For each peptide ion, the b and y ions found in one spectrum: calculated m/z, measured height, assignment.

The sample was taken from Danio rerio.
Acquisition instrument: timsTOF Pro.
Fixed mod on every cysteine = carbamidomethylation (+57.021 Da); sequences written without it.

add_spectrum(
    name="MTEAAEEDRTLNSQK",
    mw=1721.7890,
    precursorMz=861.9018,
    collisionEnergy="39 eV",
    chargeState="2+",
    mzs=[275.171,362.138,362.203,433.175,476.246,504.212,633.255,690.378,846.479,877.324,961.506,1033.426,1219.591,1290.628],
    intensities=[89,100,77,63,51,75,56,79,70,77,21,77,58,70],
    ann=["y2+","b3+","y3+","b4+","y4+","b5+","b6+","y6+","y7+","b8+","y8+","b9+","y10+","y11+"]
)

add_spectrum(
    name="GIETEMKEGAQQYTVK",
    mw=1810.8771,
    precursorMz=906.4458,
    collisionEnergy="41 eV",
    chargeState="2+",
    mzs=[246.181,300.155,347.229,401.203,510.292,530.246,638.351,661.286,766.409,789.381,837.446,894.468,918.424,975.445,1023.511,1046.482,1151.605,1174.541,1282.646,1302.599,1411.689],
    intensities=[18,67,47,12,27,84,77,88,52,51,71,69,100,16,60,49,41,18,51,14,15],
    ann=["y2+","b3+","y3+","b4+","y4+","b5+","y5+","b6+","y6+","b7+","y7+","y8+","b8+","b9+","y9+","b10+","y10+","b11+","y11+","b12+","y12+"]
)

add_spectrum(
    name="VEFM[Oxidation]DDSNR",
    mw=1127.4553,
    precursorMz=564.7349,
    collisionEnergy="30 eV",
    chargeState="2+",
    mzs=[229.118,289.162,376.187,376.194,491.221,523.222,606.248,753.276,753.283,900.352,1029.394],
    intensities=[38,82,99,69,100,72,74,78,37,53,29],
    ann=["b2+","y2+","b3+","y3+","y4+","b4+","y5+","b6+","y6+","y7+","y8+"]
)

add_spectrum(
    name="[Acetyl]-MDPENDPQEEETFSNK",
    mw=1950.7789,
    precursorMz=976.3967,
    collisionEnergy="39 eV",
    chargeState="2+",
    mzs=[261.156,289.085,348.188,386.138,495.256,515.181,596.304,629.224,725.346,744.250,841.303,854.389,983.432,1208.543,1323.570],
    intensities=[23,8,100,30,38,39,64,17,35,15,17,16,9,62,8],
    ann=["y2+","b2+","y3+","b3+","y4+","b4+","y5+","b5+","y6+","b6+","b7+","y7+","y8+","y10+","y11+"]
)

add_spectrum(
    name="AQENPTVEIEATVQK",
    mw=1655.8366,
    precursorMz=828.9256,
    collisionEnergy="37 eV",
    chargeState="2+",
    mzs=[329.146,443.188,475.287,546.325,641.289,675.367,740.357,788.451,869.400,917.494,982.484,1016.562,1117.610,1214.663,1328.706],
    intensities=[17,41,38,100,56,32,13,56,32,14,15,27,30,28,38],
    ann=["b3+","b4+","y4+","y5+","b6+","y6+","b7+","y7+","b8+","y8+","b9+","y9+","y10+","y11+","y12+"]
)

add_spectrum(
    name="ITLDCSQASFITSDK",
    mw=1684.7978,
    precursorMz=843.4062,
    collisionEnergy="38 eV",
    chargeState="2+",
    mzs=[349.172,443.250,450.219,563.304,603.281,690.313,710.372,797.404,818.371,868.441,889.408,976.440,996.500,1083.532,1243.562,1358.589],
    intensities=[90,15,79,18,49,13,46,74,34,100,15,32,16,26,13,15],
    ann=["y3+","b4+","y4+","y5+","b5+","b6+","y6+","y7+","b7+","y8+","b8+","b9+","y9+","y10+","y11+","y12+"]
)

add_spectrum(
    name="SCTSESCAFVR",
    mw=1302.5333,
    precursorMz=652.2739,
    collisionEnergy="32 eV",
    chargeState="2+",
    mzs=[248.070,274.187,349.118,421.256,436.150,492.293,565.192,652.224,652.324,739.356,868.398,955.430,1056.478],
    intensities=[100,55,18,41,30,80,20,12,55,92,53,50,39],
    ann=["b2+","y2+","b3+","y3+","b4+","y4+","b5+","b6+","y5+","y6+","y7+","y8+","y9+"]
)

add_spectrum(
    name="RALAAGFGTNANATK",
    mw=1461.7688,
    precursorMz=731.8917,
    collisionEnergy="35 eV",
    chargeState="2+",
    mzs=[228.146,248.160,319.198,341.230,412.267,433.241,483.304,504.278,540.325,618.321,687.394,744.415,776.390,845.463,923.458,959.506,980.480,1030.543,1144.586,1316.671],
    intensities=[30,77,28,39,30,69,87,54,42,70,100,75,30,30,15,27,42,15,38,13],
    ann=["b2+","y2+","y3+","b3+","b4+","y4+","b5+","y5+","b6+","y6+","b7+","b8+","y8+","b9+","y9+","b10+","y10+","b11+","b12+","b14+"]
)

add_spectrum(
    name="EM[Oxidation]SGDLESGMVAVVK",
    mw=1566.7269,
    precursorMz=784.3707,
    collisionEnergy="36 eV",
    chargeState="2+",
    mzs=[246.181,277.085,345.250,416.287,515.355,536.166,646.396,649.250,703.417,778.292,790.449,865.324,919.492,1032.576,1147.603,1152.455],
    intensities=[86,77,50,100,41,48,14,34,66,41,75,30,72,14,17,52],
    ann=["y2+","b2+","y3+","y4+","y5+","b5+","y6+","b6+","y7+","b7+","y8+","b8+","y9+","y10+","y11+","b11+"]
)

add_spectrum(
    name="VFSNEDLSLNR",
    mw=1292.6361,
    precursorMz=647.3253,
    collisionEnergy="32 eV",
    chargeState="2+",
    mzs=[247.144,289.162,402.246,448.219,489.278,577.262,602.362,717.389,805.373,846.432,960.474,1047.506,1194.575],
    intensities=[13,65,19,23,100,25,30,63,12,37,22,43,11],
    ann=["b2+","y2+","y3+","b4+","y4+","b5+","y5+","y6+","b7+","y7+","y8+","y9+","y10+"]
)

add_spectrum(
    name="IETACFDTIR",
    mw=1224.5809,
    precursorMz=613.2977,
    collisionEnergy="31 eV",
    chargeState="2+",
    mzs=[243.134,288.203,344.182,389.251,415.219,504.278,575.249,651.346,722.318,811.377,882.414,983.461,1112.504],
    intensities=[49,52,63,66,54,72,14,92,68,95,100,29,69],
    ann=["b2+","y2+","b3+","y3+","b4+","y4+","b5+","y5+","b6+","y6+","y7+","y8+","y9+"]
)

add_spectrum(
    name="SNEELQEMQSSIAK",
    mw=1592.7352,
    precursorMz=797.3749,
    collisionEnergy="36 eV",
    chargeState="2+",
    mzs=[202.082,331.125,331.234,418.266,460.167,505.298,573.251,633.357,701.310,764.397,830.353,893.440,961.393,1021.498,1134.582,1263.625,1376.600],
    intensities=[57,51,46,75,92,90,76,43,12,71,56,100,12,61,42,28,12],
    ann=["b2+","b3+","y3+","y4+","b4+","y5+","b5+","y6+","b6+","y7+","b7+","y8+","b8+","y9+","y10+","y11+","b12+"]
)

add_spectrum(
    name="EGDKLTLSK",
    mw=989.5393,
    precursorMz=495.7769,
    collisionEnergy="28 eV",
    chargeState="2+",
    mzs=[234.145,302.098,347.229,430.193,448.277,543.277,561.361,644.325,689.456,757.409,804.483,844.441,861.504],
    intensities=[30,26,44,12,55,94,100,38,60,25,70,21,24],
    ann=["y2+","b3+","y3+","b4+","y4+","b5+","y5+","b6+","y6+","b7+","y7+","b8+","y8+"]
)

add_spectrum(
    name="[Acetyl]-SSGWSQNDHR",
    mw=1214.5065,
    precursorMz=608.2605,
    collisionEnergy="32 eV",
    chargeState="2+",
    mzs=[217.082,274.103,312.178,427.205,460.183,541.248,547.215,669.306,756.338,942.418,999.439,1041.402,1086.471],
    intensities=[10,50,68,49,50,100,7,62,96,19,35,6,11],
    ann=["b2+","b3+","y2+","y3+","b4+","y4+","b5+","y5+","y6+","y7+","y8+","b9+","y9+"]
)